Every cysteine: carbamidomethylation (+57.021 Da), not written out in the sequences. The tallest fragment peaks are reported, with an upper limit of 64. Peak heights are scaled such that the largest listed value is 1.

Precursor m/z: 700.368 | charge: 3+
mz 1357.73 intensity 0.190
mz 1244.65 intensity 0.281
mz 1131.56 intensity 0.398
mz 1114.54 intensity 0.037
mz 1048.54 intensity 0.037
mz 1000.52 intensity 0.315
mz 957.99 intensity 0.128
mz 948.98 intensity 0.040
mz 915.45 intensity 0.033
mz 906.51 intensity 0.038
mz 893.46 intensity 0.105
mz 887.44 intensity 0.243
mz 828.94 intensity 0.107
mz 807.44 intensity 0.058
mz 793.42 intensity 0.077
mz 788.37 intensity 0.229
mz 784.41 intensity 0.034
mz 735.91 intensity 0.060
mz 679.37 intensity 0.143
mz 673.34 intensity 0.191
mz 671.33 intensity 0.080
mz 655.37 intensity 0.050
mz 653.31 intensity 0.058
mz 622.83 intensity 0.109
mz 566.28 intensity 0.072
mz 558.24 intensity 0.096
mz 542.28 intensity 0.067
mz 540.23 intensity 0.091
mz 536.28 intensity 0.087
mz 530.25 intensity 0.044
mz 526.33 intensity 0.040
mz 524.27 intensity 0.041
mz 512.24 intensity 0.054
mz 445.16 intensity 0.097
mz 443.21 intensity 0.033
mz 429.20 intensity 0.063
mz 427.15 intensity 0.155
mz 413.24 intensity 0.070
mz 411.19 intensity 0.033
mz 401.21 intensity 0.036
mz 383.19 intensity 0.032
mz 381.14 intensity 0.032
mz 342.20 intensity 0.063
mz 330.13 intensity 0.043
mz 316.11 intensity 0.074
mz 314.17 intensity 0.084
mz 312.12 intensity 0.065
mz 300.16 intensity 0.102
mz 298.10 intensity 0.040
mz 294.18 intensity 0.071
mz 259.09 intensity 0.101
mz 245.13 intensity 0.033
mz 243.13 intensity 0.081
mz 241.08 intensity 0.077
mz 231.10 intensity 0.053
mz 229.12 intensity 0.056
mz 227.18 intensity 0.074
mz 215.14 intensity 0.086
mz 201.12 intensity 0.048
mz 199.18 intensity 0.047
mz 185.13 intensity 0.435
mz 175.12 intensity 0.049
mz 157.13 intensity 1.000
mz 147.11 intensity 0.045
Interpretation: ALEEADILLMLVDHNQFK [almost certain]
PTMs: none
Theoretical neutral mass: 2098.0769 Da
Explained intensity: 84%
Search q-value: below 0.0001
Neutral mass: 2098.082 Da
Matched peaks:
147.11 → y1
294.18 → y2
536.28 → y4
673.34 → y5
788.37 → y6
887.44 → y7
1000.52 → y8
1131.56 → y9
566.28 → y9++
1244.65 → y10
622.83 → y10++
1357.73 → y11
679.37 → y11++
735.91 → y12++
793.42 → y13++
828.94 → y14++
893.46 → y15++
957.99 → y16++
185.13 → b2
314.17 → b3
443.21 → b4
1114.54 → y9-NH3
784.41 → y13-H2O++
948.98 → y16-H2O++
157.13 → a2
199.18 → int(IL-CO)
201.12 → int(DI-CO)
215.14 → int(LE-CO)
227.18 → int(IL)
229.12 → int(DI)
231.10 → int(EE-CO)
241.08 → int(EE-H2O)
243.13 → int(LE)
245.13 → int(LM)
259.09 → int(EE)
298.10 → int(EAD-H2O)
300.16 → int(ADI)
312.12 → int(EEA-H2O)
316.11 → int(EAD)
330.13 → int(EEA)
342.20 → int(DIL)
413.24 → int(ADIL)
429.20 → int(EADI)
445.16 → int(EEAD)

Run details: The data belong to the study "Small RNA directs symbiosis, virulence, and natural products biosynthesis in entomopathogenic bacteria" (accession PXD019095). The sample derives from Photorhabdus laumondii. Digestion protease: trypsin. Data acquired on Q Exactive.